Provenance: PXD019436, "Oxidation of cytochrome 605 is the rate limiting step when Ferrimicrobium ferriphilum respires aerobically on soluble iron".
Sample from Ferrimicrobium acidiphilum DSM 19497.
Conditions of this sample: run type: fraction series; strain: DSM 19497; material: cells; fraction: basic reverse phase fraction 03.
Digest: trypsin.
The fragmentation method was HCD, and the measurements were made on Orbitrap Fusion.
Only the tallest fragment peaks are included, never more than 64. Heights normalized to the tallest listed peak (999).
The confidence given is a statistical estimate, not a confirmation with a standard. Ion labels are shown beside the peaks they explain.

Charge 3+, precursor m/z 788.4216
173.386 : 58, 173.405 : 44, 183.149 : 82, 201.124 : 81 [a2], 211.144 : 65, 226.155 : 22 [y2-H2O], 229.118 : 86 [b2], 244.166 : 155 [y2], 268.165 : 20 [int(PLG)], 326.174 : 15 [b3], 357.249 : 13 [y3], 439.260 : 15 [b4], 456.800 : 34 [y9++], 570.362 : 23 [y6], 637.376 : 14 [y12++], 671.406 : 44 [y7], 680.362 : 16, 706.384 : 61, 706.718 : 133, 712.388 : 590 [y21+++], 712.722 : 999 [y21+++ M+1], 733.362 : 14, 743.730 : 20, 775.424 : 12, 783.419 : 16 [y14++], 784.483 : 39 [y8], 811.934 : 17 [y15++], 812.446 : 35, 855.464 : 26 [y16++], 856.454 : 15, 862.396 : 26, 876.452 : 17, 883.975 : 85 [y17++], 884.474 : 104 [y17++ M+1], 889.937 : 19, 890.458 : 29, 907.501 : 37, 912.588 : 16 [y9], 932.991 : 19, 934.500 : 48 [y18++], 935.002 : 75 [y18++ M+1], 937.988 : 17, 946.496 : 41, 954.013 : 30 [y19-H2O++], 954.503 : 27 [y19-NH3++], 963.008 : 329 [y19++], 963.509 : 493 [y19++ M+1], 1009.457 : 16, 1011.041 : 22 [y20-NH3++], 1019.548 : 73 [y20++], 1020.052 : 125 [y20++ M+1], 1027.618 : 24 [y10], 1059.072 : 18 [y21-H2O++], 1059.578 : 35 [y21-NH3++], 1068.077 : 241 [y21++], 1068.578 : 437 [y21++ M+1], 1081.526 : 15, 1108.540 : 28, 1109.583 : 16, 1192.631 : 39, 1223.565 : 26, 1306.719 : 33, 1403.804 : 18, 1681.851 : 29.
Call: VEPLGTGSGYEFVDKITGGVIPK
Assignment confidence: very strong
Elemental formula: C108H171N25O34 | Precursor mass error: +0.4 ppm | Cleavages seen: 16 of 22 | Protein match: Elongation factor G (fusA2, A0A0D8FXL9) | Position in protein: 515-537 | Neutral mass: 2362.243 Da | Order not fixed by the main ion series: V1-E2, Y10-E11, F12-V13, G18-V20, P22-K23